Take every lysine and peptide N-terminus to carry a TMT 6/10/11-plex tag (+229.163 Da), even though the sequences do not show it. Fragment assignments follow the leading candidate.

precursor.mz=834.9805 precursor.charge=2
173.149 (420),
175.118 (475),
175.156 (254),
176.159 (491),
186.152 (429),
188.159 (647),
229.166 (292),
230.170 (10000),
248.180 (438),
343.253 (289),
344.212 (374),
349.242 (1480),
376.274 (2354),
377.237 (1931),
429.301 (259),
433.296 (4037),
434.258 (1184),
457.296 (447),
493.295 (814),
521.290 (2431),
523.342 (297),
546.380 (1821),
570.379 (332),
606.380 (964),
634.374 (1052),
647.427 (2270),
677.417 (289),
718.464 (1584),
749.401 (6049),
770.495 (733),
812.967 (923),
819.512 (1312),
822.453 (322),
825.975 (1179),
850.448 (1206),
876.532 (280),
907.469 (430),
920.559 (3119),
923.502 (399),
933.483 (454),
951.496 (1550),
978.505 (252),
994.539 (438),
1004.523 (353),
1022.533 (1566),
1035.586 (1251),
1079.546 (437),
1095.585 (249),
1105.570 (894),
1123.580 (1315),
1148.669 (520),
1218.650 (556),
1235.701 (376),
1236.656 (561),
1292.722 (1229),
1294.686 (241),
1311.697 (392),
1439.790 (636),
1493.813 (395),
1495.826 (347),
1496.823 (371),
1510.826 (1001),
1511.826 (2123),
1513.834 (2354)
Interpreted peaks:
* 230.170 = intact tag
* 349.242 = a1
* 376.274 = y1
* 377.237 = b1
* 433.296 = y2
* 434.258 = b2
* 493.295 = a3
* 521.290 = b3
* 546.380 = y3
* 606.380 = a4
* 634.374 = b4
* 647.427 = y4
* 718.464 = y5
* 749.401 = b5
* 819.512 = y6
* 822.453 = a6
* 825.975 = parent-H2O^2
* 850.448 = b6
* 920.559 = y7
* 923.502 = a7
* 933.483 = b7-H2O
* 951.496 = b7
* 994.539 = a8
* 1004.523 = b8-H2O
* 1022.533 = b8
* 1035.586 = y8
* 1095.585 = a9
* 1105.570 = b9-H2O
* 1123.580 = b9
* 1148.669 = y9
* 1218.650 = b10-H2O
* 1235.701 = y10
* 1236.656 = b10
* 1292.722 = y11
Leading candidate: FGSLDTTATLGK
Certainty: confident
Calculated monoisotopic mass: 1667.9500 Da | Error: -2.1 ppm | Share of listed intensity explained: 77% | Cleavages seen: 11 of 11 | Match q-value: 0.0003 | Organism: Drosophila melanogaster | Measured neutral mass: 1667.946 Da

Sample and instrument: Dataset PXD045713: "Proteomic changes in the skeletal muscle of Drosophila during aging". This sample is of Drosophila melanogaster origin. Conditions of this sample: run type: fraction series; strain: w1118; material: thorax (skeletal muscle), male; mixed conditions: age 1 week and 8 weeks; fraction: 4. Enzyme: trypsin. Measured on Orbitrap Fusion (HCD).